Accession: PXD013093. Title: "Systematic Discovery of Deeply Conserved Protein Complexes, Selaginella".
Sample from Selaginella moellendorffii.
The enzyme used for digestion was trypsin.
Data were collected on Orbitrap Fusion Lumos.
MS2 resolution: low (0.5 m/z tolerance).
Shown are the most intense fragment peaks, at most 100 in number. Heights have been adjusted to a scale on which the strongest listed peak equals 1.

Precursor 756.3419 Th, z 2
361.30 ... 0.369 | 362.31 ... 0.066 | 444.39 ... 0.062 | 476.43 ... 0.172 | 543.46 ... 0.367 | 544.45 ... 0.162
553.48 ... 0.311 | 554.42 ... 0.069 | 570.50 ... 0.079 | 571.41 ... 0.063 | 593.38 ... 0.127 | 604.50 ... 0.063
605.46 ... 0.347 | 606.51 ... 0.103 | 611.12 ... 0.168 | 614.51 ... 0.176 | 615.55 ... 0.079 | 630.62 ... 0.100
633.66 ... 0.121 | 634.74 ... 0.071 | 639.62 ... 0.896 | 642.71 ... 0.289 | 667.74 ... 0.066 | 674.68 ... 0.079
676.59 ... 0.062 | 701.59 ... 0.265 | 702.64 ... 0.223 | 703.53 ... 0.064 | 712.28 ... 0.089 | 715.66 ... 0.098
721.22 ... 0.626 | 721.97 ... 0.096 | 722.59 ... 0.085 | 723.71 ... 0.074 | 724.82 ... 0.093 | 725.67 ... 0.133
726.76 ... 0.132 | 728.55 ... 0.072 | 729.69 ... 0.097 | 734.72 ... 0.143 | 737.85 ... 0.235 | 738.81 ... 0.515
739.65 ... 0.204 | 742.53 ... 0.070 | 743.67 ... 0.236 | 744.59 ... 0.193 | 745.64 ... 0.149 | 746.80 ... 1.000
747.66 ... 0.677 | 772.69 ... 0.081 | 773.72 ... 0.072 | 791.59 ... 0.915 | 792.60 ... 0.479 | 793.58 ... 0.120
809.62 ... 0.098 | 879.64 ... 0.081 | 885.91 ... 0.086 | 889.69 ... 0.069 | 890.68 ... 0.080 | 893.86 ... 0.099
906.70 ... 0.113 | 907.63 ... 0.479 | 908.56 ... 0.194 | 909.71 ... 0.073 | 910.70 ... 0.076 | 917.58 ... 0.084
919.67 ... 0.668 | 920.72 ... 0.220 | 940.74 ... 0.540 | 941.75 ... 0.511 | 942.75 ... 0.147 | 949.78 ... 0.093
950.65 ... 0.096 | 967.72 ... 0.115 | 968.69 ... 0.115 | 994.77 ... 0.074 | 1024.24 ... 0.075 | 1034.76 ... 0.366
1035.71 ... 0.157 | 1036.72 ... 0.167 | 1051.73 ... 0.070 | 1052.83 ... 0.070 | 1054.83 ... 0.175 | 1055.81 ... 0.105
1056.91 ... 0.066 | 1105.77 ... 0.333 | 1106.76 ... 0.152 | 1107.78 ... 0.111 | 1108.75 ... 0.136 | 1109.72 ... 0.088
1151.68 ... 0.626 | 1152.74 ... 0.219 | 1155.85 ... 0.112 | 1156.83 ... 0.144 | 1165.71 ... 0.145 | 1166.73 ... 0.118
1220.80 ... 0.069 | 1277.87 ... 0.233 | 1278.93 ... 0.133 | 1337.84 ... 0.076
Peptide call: AYGDADKWEDSVR (99%)
Molecular formula: C65H94N18O24 | Bonds covered: 11 of 12 | Precursor neutral mass: 1510.669 Da | Order taken from the database: S11-V12
Peak labels: 791.59 is y6 | 639.62 is y11^2 | 919.67 is y7 | 721.22 is y12^2 | 1151.68 is b10 | 907.63 is b8 | 792.60 is y6+i | 361.30 is y3 | 1034.76 is y8 | 605.46 is y5 | 1105.77 is y9 | 553.48 is y9^2 | 1277.87 is y11 | 920.72 is y7+i | 1152.74 is b10+i | 908.56 is b8+i | 476.43 is y4 | 611.12 is y10^2 or b11-H2O^2 | 1036.72 is b9 | 1035.71 is y8+i | 1106.76 is y9+i | 1278.93 is y11+i | 593.38 is b6 | 606.51 is y5+i | 879.64 is a8 | 1337.84 is b12 | 1220.80 is y10 | 889.69 is b8-H2O | 362.31 is y3+i